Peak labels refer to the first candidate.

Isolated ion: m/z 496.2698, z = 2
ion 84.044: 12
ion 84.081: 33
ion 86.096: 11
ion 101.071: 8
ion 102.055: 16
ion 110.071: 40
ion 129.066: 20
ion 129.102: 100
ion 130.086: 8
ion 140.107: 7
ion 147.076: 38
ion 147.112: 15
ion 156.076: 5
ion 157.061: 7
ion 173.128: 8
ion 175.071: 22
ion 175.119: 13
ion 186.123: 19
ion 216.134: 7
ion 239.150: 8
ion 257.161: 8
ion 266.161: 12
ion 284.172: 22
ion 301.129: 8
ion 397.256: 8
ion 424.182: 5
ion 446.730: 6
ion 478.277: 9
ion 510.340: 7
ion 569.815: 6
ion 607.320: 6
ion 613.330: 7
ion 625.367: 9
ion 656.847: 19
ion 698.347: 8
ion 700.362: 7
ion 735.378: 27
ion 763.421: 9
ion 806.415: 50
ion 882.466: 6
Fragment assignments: 175.119 y1 | 478.277 y4 | 607.320 y5 | 735.378 y7 | 806.415 y8 | 186.123 b2 | 257.161 b3 | 239.150 b3-H2O | 84.044 imm E-H2O | 84.081 imm K-NH3 | 102.055 imm E
Likeliest peptide: GKAGAEGFVR
ID confidence: near certain
Modifications: none
Molecular formula: C43H70N14O13
Theoretical neutral mass: 990.5247 Da
Precursor mass error: +0.4 ppm
Share of listed intensity explained: 31%
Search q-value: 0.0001
Neutral mass: 990.525 Da
Residues whose order the peaks leave open: G1-K2, G4-A5, G7-V9
Further peaks fit a co-eluting peptide: SSSSKQEQDLLHK/3 at m/z 496.25, with 147.112 y1 | 175.071 b2 | 284.172 y2 | 397.256 y3 | 510.340 y4 | 625.367 y5 | 882.466 y7

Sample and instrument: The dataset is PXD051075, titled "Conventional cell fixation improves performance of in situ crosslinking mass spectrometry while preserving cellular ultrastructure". The study covers Escherichia coli and Homo sapiens. Sample conditions: strain: A549; material: cells; treatment: 4% formaldehyde fixation; dose: 1 mM labeling reagent; time: 30 min labeling; medium: Ham's F-12K with 10% FBS. The peptides come from proteins digested with trypsin. Peptides were fragmented with HCD and the spectra were recorded on Orbitrap Eclipse.